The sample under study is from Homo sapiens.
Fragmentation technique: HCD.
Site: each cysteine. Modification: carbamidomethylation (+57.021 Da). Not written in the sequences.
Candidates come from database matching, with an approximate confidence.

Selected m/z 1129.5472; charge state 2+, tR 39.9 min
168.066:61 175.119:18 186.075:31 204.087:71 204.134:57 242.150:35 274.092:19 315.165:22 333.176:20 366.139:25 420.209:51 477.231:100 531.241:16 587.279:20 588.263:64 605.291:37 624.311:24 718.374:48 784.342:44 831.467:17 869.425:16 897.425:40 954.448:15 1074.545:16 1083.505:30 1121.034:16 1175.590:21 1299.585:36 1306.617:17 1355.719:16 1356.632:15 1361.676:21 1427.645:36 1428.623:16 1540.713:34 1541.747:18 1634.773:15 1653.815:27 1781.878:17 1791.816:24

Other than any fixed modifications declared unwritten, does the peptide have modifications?
None.

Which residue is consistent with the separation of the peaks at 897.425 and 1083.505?
Peak-to-peak difference 186.080; matches tryptophan (W), residue mass 186.079.

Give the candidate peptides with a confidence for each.
LQSGTHCLWTDQLLQGSEKG
Match probability: 0.99

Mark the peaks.
m/z 477.231: y5
m/z 588.263: y6-NH3
m/z 204.134: y2
m/z 420.209: y4
m/z 718.374: y7
m/z 784.342: b7
m/z 897.425: b8
m/z 605.291: y6
m/z 1427.645: b12
m/z 1299.585: b11
m/z 242.150: b2
m/z 1540.713: b13
m/z 1083.505: b9
m/z 1653.815: b14
m/z 624.311: b6
m/z 315.165: y3-H2O
m/z 1175.590: y11
m/z 1361.676: y12
m/z 587.279: y6-H2O
m/z 333.176: y3
m/z 1781.878: b15
m/z 831.467: y8
m/z 1074.545: y10
m/z 869.425: a8
m/z 1121.034: precursor-NH3++
m/z 954.448: b17-H2O++
m/z 1634.773: y14

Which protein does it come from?
Metalloproteinase inhibitor 1 (TIMP1, P01033), residues 162 to 181.

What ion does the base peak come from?
That peak, m/z 477.231, is y5: the last 5 residues (GSEKG), charge 1+.

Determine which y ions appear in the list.
y2, y3, y4, y5, y6, y7, y8, y10, y11, y12 and y14.

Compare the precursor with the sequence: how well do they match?
Calculated m/z: 1129.5471; error: +0.1 ppm.